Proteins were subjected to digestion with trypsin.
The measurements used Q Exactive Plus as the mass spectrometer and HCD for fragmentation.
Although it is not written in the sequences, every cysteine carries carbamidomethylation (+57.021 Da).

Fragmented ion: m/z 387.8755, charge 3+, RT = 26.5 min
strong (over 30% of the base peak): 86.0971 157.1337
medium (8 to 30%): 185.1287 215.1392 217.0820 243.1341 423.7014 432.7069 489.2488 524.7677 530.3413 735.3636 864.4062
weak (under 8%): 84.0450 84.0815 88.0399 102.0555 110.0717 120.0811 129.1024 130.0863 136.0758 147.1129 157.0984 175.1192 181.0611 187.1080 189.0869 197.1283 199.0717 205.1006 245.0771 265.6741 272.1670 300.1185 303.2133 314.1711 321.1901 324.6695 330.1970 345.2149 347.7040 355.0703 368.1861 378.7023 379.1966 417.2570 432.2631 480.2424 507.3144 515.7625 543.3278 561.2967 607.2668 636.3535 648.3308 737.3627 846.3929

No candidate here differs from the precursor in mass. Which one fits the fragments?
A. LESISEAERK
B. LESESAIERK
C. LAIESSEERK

C (LAIESSEERK).

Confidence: secure, 99%
Peak assignments: 84.0450 (imm. E-H2O), 84.0815 (imm. K-NH3), 86.0971 (imm. L/I), 102.0555 (imm. E), 129.1024 (y1-H2O+), 130.0863 (y1-NH3+), 147.1129 (y1+), 157.1337 (a2+), 185.1287 (b2+), 189.0869 (int(ES-CO)), 199.0717 (int(ES-H2O)), 215.1392 (int(IE-CO)), 217.0820 (int(ES)), 243.1341 (int(IE)), 303.2133 (y2+), 314.1711 (int(AIE)), 324.6695 (y5++), 368.1861 (y6++), 423.7014 (y7-H2O++), 432.7069 (y7++), 480.2424 (y8-H2O++), 489.2488 (y8++), 515.7625 (y9-H2O++), 524.7677 (y9++), 561.2967 (y4+), 648.3308 (y5+), 735.3636 (y6+), 846.3929 (y7-H2O+), 864.4062 (y7+)